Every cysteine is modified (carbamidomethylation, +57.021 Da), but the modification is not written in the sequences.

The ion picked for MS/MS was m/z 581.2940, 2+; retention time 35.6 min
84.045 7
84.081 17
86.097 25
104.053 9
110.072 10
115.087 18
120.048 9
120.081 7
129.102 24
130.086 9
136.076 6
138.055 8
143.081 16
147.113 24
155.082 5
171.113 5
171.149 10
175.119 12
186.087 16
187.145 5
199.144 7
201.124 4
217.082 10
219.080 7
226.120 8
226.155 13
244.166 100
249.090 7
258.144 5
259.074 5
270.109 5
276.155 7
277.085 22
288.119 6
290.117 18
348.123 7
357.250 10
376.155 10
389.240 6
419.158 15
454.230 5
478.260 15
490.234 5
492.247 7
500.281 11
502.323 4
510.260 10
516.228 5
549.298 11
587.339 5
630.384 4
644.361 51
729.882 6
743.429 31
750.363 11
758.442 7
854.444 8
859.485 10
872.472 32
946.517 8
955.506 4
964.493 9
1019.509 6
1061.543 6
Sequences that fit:
  AAM[+15.9949]EVGTEIPK (prob. 99%)
PTMs: oxidation on M3
Intensity explained: 71%
Bonds covered: 8 of 10
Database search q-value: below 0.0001
Residues the ladder does not order: T7-E8
Ion assignments:
84.045 imm E-H2O
84.081 imm K-NH3
86.097 imm L/I
104.053 imm M
115.087 a2
129.102 y1-H2O
130.086 y1-NH3
143.081 b2
147.113 y1
219.080 internal AM[+15.9949]
226.120 b3-CH4SO
226.155 y2-H2O
244.166 y2
249.090 internal M[+15.9949]E-CO
258.144 internal VGT
259.074 internal M[+15.9949]E-H2O
270.109 internal GTE-H2O
277.085 internal M[+15.9949]E
288.119 internal GTE
290.117 b3
348.123 internal AM[+15.9949]E
357.250 y3
376.155 internal M[+15.9949]EV
419.158 b4
454.230 b5-CH4SO
478.260 y9-CH4SO++
510.260 y9++
549.298 precursor-CH4SO++
587.339 y5
644.361 y6
743.429 y7
872.472 y8
955.506 y9-CH4SO
1019.509 y9

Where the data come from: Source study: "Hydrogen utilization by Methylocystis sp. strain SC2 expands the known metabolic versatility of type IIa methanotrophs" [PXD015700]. The origin of the sample is Methylocystis hydrogenophila. The sample: strain: SC2; material: cells. Protease: trypsin. Instrument: Q Exactive.